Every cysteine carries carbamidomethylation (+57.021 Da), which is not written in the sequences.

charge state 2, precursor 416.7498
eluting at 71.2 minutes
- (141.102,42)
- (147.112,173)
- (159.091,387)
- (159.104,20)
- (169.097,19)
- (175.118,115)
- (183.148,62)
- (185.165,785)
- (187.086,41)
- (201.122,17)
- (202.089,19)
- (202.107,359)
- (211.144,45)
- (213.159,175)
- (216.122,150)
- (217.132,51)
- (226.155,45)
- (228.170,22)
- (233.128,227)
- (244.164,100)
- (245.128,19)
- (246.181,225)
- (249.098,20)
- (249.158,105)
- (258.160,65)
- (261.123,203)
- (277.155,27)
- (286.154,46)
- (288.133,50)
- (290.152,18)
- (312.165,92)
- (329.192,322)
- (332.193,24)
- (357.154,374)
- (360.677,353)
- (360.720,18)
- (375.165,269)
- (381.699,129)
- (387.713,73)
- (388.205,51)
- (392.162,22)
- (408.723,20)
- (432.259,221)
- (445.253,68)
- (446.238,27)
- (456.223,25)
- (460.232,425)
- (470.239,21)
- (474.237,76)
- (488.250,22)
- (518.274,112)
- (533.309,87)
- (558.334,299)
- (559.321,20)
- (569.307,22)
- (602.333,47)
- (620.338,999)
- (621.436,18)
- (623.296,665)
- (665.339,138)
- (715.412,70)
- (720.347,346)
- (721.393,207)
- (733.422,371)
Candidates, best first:
  VLSTWVK (0.99)
PTMs: none | Monoisotopic mass: 831.4854 Da | Mass error: -0.5 ppm | Share of listed intensity explained: 45% | Neutral mass: 831.485 Da | Residues whose order the peaks leave open: none
Peak identities: y5 = 620.34, a2 = 185.17, immonium W = 159.09, STW-H2O internal = 357.15, y6 = 733.42, STW internal = 375.17, y2 = 246.18, y3 = 432.26, b2 = 213.16, y1 = 147.11, y4 = 533.31, STWV internal = 474.24, y6-H2O = 715.41, y5-H2O = 602.33, y2-H2O = 228.17, b5-H2O = 569.31, LSTW internal = 488.25

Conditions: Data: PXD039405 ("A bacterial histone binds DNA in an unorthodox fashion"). Recorded for this sample: organism: Bdellovibrio bacteriovorus; material: cells; extract: whole cell extract; method: Q Exactive, HCD, 120 min gradient. Proteins were subjected to digestion with trypsin. The technique used to fragment the peptides was HCD.